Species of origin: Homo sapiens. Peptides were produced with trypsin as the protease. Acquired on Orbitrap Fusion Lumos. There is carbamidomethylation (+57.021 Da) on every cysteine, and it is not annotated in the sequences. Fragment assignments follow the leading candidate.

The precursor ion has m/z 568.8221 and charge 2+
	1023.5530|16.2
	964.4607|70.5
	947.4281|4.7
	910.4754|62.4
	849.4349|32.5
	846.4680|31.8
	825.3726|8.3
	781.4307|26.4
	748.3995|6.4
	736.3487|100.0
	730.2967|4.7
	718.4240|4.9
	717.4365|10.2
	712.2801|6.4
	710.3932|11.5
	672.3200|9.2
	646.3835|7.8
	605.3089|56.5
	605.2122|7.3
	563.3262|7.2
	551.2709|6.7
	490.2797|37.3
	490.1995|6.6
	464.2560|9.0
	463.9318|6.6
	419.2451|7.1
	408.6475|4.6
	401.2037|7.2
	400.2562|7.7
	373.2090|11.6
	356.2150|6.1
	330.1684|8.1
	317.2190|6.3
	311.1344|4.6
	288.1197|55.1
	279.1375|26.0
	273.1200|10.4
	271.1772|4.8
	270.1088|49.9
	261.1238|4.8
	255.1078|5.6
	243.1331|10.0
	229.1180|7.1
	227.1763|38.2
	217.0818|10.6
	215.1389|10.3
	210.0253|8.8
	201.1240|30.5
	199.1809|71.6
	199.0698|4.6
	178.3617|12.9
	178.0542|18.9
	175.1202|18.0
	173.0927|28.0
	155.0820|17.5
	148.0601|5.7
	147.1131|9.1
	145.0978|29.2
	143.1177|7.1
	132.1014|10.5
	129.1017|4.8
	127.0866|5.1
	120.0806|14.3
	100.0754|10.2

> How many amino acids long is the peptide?
Residue count: 10.

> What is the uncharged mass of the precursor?
By the relation M = (m/z − 1.00728) × 2, M is 1135.630 Da.

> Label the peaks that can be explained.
[(147.11, "y1"), (317.22, "y3"), (464.26, "y4"), (563.33, "y5"), (710.39, "y6"), (781.43, "y7"), (910.48, "y8"), (1023.55, "y9"), (227.18, "b2"), (356.22, "b3"), (129.10, "y1-H2O"), (400.26, "y4-CH4SO"), (717.44, "y7-CH4SO"), (199.18, "a2"), (120.08, "immonium F")]

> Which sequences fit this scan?
ILEAFVM[Oxidation]GLK
Posterior probability: 0.99

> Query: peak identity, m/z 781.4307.
The ion y7 accounts for m/z 781.4307: the last 7 residues (AFVMGLK), charge 1+.

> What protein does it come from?
Dynein regulatory complex protein 1 (DRC1, Q96MC2), residues 628 to 637.